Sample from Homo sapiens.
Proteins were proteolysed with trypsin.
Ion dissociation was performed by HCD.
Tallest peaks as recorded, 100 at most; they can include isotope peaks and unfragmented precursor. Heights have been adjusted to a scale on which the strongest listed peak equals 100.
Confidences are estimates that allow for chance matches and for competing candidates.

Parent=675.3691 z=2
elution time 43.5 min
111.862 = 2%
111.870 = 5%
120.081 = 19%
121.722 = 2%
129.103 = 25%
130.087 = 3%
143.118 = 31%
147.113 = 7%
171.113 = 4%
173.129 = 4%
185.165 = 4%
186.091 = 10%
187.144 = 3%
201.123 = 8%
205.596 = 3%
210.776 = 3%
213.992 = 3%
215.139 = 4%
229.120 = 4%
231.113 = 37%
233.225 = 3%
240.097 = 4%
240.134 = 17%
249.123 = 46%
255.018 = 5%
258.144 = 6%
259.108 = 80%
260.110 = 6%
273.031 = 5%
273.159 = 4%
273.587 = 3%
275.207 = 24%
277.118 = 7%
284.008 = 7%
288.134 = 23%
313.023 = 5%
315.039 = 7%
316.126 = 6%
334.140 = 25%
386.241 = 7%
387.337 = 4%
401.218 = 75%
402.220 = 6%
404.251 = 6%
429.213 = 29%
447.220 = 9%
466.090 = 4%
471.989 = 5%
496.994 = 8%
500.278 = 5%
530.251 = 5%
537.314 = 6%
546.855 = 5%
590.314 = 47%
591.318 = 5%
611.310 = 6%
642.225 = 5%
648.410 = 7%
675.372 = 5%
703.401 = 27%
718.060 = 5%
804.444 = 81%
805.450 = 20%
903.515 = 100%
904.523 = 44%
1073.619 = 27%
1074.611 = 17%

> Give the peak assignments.
147.113 -> y_1 +K; 275.207 -> y_2 +K; 404.251 -> y_3 +E; 590.314 -> y_5 +GE; 703.401 -> y_6 +I; 804.444 -> y_7 +T; 903.515 -> y_8 +V; 1073.619 -> y_10 +GI; 537.314 -> y_10^2; 277.118 -> b_2 +Q[Deamidated]F; 334.140 -> b_3 +G; 447.220 -> b_4 +I; 129.103 -> y_1-18; 130.087 -> y_1-17; 386.241 -> y_3-18; 259.108 -> b_2-18; 316.126 -> b_3-18; 429.213 -> b_4-18; 249.123 -> a_2; 675.372 -> prec^2; 143.118 -> int. GI-28; 171.113 -> int. GI; 173.129 -> int. VT-28; 187.144 -> int. TI-28; 201.123 -> int. VT; 215.139 -> int. TI; 240.134 -> int. EK-18; 258.144 -> int. EK; 120.081 -> Imm-F; 260.110 -> b_2-18 13C; 591.318 -> y_5 13C; 805.450 -> y_7 13C; 904.523 -> y_8 13C

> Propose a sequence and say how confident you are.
{"Q[Deamidated]FGIVTIGEEKK": "99%"}

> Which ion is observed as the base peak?
m/z 903.515 is due to y_8, that is, the last 8 residues (VTIGEEKK), charge 1+.

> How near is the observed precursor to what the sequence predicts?
The error is -0.1 ppm, given a calculated m/z of 675.3692.